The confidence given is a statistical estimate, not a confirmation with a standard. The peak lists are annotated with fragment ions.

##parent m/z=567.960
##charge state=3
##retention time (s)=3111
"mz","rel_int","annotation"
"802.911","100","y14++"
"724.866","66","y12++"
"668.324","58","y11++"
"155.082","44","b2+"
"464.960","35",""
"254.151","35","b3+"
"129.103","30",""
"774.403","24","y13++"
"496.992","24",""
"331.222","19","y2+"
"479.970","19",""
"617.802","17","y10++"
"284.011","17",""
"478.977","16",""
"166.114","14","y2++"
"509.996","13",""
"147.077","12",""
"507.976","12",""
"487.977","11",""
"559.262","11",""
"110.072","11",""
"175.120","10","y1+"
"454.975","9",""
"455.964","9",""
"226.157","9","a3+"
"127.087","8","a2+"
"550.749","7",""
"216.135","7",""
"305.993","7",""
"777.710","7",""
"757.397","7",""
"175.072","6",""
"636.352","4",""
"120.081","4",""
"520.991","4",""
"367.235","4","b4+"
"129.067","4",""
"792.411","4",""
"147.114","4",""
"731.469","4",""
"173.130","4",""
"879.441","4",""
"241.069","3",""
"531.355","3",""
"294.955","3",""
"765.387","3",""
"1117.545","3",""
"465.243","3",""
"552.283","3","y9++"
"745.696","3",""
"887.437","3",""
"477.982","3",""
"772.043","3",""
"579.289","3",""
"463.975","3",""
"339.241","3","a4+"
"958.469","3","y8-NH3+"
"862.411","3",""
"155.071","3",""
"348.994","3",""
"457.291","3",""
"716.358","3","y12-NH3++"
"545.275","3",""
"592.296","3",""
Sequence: PGVITMQALSEEDRR
Posterior probability: 99%
Competing matches: none close
Mods: none
Elemental formula: C70H120N22O25S
Share of listed intensity explained: 54%
Protein: Rho GTPase-activating protein 26 (ARHGAP26, Q9UNA1)
Position in protein: 344-358
Protein's organism: Homo sapiens

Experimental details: Sample origin: Homo sapiens. Enzymatic digestion was performed using trypsin. Spectra were acquired by HCD fragmentation.